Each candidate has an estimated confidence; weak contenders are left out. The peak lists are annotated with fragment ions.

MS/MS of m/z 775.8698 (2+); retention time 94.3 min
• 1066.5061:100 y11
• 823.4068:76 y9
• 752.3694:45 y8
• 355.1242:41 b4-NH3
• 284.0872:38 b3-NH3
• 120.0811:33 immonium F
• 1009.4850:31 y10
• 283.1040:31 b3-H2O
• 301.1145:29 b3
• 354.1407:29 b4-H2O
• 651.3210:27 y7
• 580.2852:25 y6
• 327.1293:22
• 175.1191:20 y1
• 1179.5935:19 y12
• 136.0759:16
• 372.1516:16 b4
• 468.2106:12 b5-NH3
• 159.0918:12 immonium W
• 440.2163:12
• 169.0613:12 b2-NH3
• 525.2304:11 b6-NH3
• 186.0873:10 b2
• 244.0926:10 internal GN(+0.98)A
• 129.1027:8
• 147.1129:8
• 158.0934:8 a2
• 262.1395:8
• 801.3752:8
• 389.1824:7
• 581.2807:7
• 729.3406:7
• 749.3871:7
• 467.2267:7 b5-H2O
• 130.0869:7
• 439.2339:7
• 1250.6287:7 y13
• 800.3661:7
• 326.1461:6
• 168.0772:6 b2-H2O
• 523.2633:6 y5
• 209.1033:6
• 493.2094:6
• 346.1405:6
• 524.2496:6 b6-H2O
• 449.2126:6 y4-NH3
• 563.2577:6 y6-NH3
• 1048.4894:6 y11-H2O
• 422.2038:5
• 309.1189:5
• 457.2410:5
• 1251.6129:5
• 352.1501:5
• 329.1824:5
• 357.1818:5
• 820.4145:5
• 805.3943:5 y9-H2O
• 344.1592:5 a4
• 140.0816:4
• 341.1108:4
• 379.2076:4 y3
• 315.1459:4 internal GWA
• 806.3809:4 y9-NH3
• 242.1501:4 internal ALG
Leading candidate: QGN(+0.98)ALGWATAGGSGFR
Confidence in the match: confident, 99%
Other candidates: none
Mods: deamidation on N3
Elemental formula: C67H99N21O22
Theoretical neutral mass: 1549.7274 Da
Share of listed intensity explained: 78%
Organism: Proteus mirabilis
Residues whose order the peaks leave open: Q1-G2, G12-S13, G14-F15

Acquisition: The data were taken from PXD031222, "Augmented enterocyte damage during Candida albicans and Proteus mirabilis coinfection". Species in the dataset: Candida albicans and Proteus mirabilis HI4320. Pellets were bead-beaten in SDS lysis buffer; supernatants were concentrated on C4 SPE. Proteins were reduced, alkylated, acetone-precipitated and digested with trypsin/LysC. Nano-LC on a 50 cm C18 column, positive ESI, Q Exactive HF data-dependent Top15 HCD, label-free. The protease here was trypsin. Measurements were performed with Q Exactive HF as the instrument.